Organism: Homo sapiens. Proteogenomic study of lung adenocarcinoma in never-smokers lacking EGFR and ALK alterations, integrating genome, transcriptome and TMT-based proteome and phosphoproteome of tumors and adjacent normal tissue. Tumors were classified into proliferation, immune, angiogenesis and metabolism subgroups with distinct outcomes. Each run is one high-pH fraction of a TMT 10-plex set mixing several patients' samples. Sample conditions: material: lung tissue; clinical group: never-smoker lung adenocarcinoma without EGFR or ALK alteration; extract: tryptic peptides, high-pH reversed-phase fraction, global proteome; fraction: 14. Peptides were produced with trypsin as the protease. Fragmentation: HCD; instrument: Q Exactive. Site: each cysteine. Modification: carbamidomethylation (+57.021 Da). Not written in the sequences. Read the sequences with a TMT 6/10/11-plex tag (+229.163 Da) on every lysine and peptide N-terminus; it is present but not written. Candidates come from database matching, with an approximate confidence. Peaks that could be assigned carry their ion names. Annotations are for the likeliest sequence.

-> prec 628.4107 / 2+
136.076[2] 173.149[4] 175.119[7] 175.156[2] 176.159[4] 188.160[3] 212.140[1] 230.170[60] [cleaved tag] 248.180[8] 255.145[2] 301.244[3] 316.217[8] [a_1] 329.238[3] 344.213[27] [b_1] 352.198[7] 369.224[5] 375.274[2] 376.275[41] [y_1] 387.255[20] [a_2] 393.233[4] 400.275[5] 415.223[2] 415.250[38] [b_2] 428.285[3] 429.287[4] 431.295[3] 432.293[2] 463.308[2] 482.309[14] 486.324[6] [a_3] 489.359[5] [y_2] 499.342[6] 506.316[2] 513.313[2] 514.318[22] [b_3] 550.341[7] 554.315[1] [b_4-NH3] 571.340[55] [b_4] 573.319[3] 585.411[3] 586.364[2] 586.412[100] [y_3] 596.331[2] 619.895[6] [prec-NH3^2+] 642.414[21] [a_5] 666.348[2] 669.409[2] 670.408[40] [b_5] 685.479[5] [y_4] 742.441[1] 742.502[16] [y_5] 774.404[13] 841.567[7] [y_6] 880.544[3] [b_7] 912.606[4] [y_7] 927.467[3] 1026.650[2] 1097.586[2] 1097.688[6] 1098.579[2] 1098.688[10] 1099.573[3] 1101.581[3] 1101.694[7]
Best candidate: NAVGVPIK (99%)
Modifications: only the fixed ones
Error: +0.2 ppm
Bond coverage: 7 of 7
Protein match: Intermembrane lipid transfer protein VPS13C (VPS13C, Q709C8)
Taxon: Homo sapiens
Order taken from the database: none